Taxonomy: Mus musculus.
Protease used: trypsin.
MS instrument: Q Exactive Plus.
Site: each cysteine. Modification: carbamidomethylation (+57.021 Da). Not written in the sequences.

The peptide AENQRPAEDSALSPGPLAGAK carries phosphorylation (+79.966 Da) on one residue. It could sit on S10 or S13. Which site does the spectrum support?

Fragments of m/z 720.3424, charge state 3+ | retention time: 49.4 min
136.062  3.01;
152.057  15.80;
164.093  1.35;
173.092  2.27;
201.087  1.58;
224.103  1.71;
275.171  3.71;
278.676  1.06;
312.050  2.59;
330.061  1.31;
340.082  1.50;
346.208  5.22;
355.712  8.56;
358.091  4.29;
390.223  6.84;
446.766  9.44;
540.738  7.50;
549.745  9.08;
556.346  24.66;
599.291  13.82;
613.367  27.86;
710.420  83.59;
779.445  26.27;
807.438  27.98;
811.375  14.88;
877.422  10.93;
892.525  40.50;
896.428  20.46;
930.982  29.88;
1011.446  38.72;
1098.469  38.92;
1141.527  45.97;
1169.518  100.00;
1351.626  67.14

S13 is the site: AENQRPAEDSALS[Phospho]PGPLAGAK. Ion evidence (b10 2+ at 549.745, y9 at 877.422 and b11 at 1169.518) fits S13, not S10.

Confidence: 99%
Annotated peaks: y3 (275.17); y4 (346.21); y6 (556.35); y6 2+ (278.68); y7 (613.37); y8 (710.42); y8 2+ (355.71); y9 (877.42); b2 (201.09); b5 (599.29); b8 (896.43); b9 (1011.45); b10 2+ (549.75); b11 (1169.52); y9-H3PO4 (779.45); y9-H3PO4 2+ (390.22); y10-H3PO4 (892.53); y10-H3PO4 2+ (446.77); y19-H3PO4 2+ (930.98); b10-H2O 2+ (540.74); b13-H3PO4 (1351.63); a2 (173.09); a11 (1141.53)